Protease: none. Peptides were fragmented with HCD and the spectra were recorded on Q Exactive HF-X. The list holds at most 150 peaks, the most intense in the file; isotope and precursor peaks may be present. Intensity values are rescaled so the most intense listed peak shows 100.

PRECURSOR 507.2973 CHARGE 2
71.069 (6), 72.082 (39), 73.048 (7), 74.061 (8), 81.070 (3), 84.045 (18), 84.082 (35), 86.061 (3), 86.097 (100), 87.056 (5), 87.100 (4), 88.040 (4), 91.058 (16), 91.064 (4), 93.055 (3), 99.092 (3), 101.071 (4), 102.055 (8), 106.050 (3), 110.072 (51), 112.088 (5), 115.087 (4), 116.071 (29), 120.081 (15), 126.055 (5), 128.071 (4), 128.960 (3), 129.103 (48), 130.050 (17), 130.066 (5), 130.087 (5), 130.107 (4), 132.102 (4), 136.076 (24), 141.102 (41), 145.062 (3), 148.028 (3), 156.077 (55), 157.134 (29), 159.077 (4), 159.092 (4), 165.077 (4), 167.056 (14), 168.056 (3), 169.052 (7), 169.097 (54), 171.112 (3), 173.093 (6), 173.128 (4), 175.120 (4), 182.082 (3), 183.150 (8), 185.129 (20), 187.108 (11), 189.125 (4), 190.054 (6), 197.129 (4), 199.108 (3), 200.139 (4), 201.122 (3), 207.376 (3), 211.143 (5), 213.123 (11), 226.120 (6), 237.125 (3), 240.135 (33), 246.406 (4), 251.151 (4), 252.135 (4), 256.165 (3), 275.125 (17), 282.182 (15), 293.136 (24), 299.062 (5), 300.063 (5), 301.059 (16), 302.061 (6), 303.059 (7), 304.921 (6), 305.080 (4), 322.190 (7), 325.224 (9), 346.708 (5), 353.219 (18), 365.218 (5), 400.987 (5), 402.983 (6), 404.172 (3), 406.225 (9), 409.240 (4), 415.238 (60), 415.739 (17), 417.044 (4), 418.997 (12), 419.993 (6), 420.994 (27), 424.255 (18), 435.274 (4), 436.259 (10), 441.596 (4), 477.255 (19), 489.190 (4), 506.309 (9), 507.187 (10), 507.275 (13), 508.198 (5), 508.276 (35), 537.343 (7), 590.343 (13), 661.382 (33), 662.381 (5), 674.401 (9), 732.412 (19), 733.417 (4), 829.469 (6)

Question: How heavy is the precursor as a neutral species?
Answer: Take the m/z, subtract 1.00728, multiply what remains by 2, and you get 1012.580 Da.

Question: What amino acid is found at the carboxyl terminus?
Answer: The residue is histidine (H).

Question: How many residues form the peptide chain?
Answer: 10 residues in total.

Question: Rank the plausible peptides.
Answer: LAPAALAIHH (almost certain)

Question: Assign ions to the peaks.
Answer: 156.077 [y1 +H] | 293.136 [y2 +H] | 406.225 [y3 +I] | 477.255 [y4 +A] | 590.343 [y5 +L] | 661.382 [y6 +A] | 732.412 [y7 +A] | 829.469 [y8 +P] | 415.238 [y8²⁺] | 185.129 [b2 +LA] | 282.182 [b3 +P] | 353.219 [b4 +A] | 424.255 [b5 +A] | 537.343 [b6 +L] | 275.125 [y2-H2O] | 157.134 [a2] | 325.224 [a4] | 240.135 [internal-APA] | 256.165 [internal-AAL] | 322.190 [internal-AIH] | 435.274 [internal-LAIH] | 86.097 [imm(L/I)] | 110.072 [imm(H)] | 87.100 [imm(L/I) M+1] | 415.739 [y8²⁺ M+1] | 662.381 [y6 M+1] | 733.417 [y7 M+1]

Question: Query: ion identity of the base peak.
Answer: The peak at m/z 86.097 is imm(L/I): the immonium ion of leucine or isoleucine.

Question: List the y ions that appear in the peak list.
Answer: y1, y2, y3, y4, y5, y6, y7 and y8.

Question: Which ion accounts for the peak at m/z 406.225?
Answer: For m/z 406.225, the assignment is y3: the last 3 residues (IHH), charge 1+.